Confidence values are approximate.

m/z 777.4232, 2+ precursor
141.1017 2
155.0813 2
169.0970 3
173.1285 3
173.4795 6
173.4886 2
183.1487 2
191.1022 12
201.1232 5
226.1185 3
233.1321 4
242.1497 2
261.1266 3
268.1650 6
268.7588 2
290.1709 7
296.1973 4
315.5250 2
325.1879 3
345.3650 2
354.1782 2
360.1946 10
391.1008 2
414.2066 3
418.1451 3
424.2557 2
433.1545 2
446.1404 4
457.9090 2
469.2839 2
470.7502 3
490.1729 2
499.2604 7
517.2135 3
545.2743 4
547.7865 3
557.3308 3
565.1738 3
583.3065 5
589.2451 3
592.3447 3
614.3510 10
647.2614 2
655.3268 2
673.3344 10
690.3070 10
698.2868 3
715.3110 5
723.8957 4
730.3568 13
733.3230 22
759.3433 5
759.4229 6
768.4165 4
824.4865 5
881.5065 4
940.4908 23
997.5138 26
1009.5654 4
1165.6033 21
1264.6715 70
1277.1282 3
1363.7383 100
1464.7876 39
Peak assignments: y(2) +TA (191.10) | y(3) +V (290.17) | y(6) +PAV (557.33) | y(7) +G (614.35) | y(9) +PL (824.49) | y(10) +G (881.51) | y(12) +GA (1009.57) | b(2) +M[Oxidation]L (261.13) | b(3) +V (360.19) | b(5) +GQ (545.27) | b(7) +GA (673.33) | b(8) +G (730.36) | b(10) +PL (940.49) | b(11) +G (997.51) | b(13) +PA (1165.60) | b(14) +V (1264.67) | b(15) +V (1363.74) | b(16) +T (1464.79) | b(3)-CH4SO (296.20) | b(7)-H2O (655.33) | a(2) (233.13) | precursor-H2O^2+ (768.42) | internal-PA-CO (141.10) | internal-GP (155.08) | internal-PA (169.10) | internal-VT-CO (173.13) | internal-VT (201.12) | internal-AGP (226.12) | internal-GPL (268.17) | internal-GPLG (325.19)
Candidate: M[Oxidation]LVGQGAGPLGPAVVTA - near certain, 99%
Calculated monoisotopic mass: 1552.8283 Da; Backbone bonds with an ion: 11 of 16; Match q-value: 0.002; Neutral mass: 1552.832 Da

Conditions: Sample species: Homo sapiens. The sample: run type: fraction series; strain: SK-N-MC expressing HLA-A*02:01; material: cells; health: Ewing sarcoma; treatment: untreated; extract: HLA class I peptides (bb7.2 immunoprecipitation); fraction: 3. The experiment did not involve protease digestion of the sample. Which instrument? Orbitrap Fusion.